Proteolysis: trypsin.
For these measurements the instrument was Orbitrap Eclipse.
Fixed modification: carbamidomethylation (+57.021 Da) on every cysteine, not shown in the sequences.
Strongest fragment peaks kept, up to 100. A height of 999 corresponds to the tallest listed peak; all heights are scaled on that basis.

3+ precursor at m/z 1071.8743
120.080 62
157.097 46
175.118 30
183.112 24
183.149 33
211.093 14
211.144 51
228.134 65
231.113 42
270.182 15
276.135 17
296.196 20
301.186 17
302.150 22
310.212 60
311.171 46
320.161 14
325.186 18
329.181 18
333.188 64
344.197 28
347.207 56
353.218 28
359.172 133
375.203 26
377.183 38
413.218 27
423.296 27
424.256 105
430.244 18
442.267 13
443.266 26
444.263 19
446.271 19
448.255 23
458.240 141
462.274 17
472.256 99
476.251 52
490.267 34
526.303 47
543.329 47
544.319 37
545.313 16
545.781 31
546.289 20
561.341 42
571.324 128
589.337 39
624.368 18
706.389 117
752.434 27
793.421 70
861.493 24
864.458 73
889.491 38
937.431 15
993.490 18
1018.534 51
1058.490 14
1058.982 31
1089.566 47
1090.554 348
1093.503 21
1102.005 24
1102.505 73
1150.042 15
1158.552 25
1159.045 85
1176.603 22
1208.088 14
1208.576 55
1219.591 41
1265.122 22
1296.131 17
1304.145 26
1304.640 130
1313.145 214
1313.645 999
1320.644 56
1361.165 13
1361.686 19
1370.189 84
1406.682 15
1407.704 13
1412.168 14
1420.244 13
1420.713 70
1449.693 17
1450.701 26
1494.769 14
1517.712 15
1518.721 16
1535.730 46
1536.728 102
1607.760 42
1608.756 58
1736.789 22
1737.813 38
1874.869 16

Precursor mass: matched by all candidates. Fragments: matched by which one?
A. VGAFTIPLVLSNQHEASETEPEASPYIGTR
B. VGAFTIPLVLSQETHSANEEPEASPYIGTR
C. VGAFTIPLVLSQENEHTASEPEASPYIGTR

Which one? A, VGAFTIPLVLSNQHEASETEPEASPYIGTR. A count of matched b and y ions gives 26 for A, 20 for B and 20 for C.

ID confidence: very strong
Peak assignments: 175.12 is y1, 333.19 is y3, 446.27 is y4, 706.39 is y6, 793.42 is y7, 864.46 is y8, 993.49 is y9, 1090.55 is y10, 545.78 is y10^2+, 1219.59 is y11, 1320.64 is y12, 1449.69 is y13, 1536.73 is y14, 1607.76 is y15, 1736.79 is y16, 937.43 is y17^2+, 1058.49 is y19^2+, 1102.01 is y20^2+, 1158.55 is y21^2+, 1208.09 is y22^2+, 1313.15 is y24^2+, 157.10 is b2, 228.13 is b3, 375.20 is b4, 476.25 is b5, 589.34 is b6, 1518.72 is y14-18, 1093.50 is y20-17^2+, 1150.04 is y21-17^2+, 1304.15 is y24-18^2+, 1304.64 is y24-17^2+, 1361.17 is y25-17^2+, 458.24 is b5-18, 571.32 is b6-18, 347.21 is a4, 448.26 is a5, 561.34 is a6, 276.14 is internal GAF, 302.15 is internal AFT-18, 310.21 is internal PLV, 320.16 is internal AFT, 377.18 is internal GAFT, 423.30 is internal IPLV, 624.37 is internal PLVLSN, 120.08 is F immonium, 1058.98 is y19^2+ isotope, 1450.70 is y13 isotope, 1608.76 is y15 isotope